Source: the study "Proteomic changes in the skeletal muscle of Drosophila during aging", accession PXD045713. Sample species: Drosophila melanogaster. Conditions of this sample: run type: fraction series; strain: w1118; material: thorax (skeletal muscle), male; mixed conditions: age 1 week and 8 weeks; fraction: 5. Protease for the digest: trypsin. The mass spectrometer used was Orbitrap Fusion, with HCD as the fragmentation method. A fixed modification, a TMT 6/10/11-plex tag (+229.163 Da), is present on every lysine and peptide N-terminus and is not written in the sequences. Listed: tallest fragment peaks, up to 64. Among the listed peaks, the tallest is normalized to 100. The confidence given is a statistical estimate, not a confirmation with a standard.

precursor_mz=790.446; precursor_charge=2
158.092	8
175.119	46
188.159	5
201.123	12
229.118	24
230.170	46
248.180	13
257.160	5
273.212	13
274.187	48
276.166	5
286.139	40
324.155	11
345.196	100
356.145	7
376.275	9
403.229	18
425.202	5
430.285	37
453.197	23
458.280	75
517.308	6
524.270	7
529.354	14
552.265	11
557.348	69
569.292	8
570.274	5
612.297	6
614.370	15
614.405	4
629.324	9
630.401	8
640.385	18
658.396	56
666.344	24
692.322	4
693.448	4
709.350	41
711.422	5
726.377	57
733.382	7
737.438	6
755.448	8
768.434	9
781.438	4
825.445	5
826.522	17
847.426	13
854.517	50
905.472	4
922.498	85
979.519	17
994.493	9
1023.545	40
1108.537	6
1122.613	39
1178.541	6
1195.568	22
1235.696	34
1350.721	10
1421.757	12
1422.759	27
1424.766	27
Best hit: DIVTPVPPEEVR, probability 0.99
Calculated mass: 1578.8820 Da | Explained intensity: 76% | Bond coverage: 10 of 11 | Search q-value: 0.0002 | Organism: Drosophila melanogaster
What each peak is:
y1	175.12
y2	274.19
y3	403.23
y5	629.32
y6	726.38
y7	825.45
y8	922.50
y9	1023.55
y10	1122.61
y11	1235.70
b1	345.20
b2	458.28
b3	557.35
b4	658.40
b5	755.45
b6	854.52
y1-NH3	158.09
y2-NH3	257.16
y5-NH3	612.30
y6-NH3	709.35
y8-NH3	905.47
b4-H2O	640.39
b5-H2O	737.44
a2	430.29
a3	529.35
a4	630.40
a6	826.52
prec-H2O²⁺	781.44
VT internal	201.12
EV internal	229.12
PPE internal	324.16
PEE internal	356.15
PPEE internal	453.20
PPEEV internal	552.27
intact tag	230.17